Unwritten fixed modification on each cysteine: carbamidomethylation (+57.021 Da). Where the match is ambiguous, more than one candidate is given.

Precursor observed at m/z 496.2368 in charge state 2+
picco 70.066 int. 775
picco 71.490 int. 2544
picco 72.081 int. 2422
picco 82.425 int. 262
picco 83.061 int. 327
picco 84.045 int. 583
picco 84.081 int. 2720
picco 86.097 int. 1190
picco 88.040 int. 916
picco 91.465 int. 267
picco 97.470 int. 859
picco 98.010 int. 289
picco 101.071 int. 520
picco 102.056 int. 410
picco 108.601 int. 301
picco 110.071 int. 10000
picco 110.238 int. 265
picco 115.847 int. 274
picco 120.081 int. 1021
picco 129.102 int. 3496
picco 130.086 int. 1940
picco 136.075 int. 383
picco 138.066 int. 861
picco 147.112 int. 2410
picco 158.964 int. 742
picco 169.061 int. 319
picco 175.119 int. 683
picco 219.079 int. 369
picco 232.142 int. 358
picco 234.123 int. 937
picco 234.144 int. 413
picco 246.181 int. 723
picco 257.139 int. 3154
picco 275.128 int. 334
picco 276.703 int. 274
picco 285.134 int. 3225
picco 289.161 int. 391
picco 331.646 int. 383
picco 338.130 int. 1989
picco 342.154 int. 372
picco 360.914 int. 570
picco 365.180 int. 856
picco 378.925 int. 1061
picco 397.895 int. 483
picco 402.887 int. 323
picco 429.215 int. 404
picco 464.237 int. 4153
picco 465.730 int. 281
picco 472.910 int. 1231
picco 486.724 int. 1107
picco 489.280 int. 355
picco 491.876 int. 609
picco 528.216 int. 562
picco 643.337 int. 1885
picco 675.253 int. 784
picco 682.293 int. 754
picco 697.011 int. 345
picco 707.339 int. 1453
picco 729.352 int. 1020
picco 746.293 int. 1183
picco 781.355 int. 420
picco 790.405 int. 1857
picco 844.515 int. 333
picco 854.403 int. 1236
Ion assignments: 110.071 (immonium H), 464.237 (precursor-CH4SO 2+), 129.102 (y_1-H2O), 285.134 (b_2), 257.139 (a_2), 84.081 (immonium K-NH3), 72.081 (immonium V), 147.112 (y_1), 338.130 (b_6 2+), 130.086 (y_1-NH3), 643.337 (y_7-CH4SO), 790.405 (y_8-CH4SO), 707.339 (y_7), 854.403 (y_8), 746.293 (b_7), 120.081 (immonium F), 675.253 (b_6), 682.293 (b_7-CH4SO), 246.181 (y_2), 84.045 (immonium E-H2O), 528.216 (b_5), 781.355 (b_8-CH4SO), 102.056 (immonium E), 342.154 (b_3), 219.079 (internal-M[Oxidation]A)
Suggested sequence: HFGGEM[Oxidation]AVK
Confidence: very high, 99%
Other candidates: nothing close
Mods: oxidation on M6
Molecular formula: C43H66N12O13S
Monoisotopic mass: 990.4593 Da
Matched intensity: 67%
From protein: TATA-binding protein-associated factor 172 (BTAF1, O14981)
Residues: 1037-1045
Taxon: Homo sapiens
Measured neutral mass: 990.459 Da
Residues whose order the peaks leave open: G4-E5

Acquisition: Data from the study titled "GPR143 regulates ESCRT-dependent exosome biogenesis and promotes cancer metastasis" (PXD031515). Taxonomy: Homo sapiens. Source instrument: Q Exactive.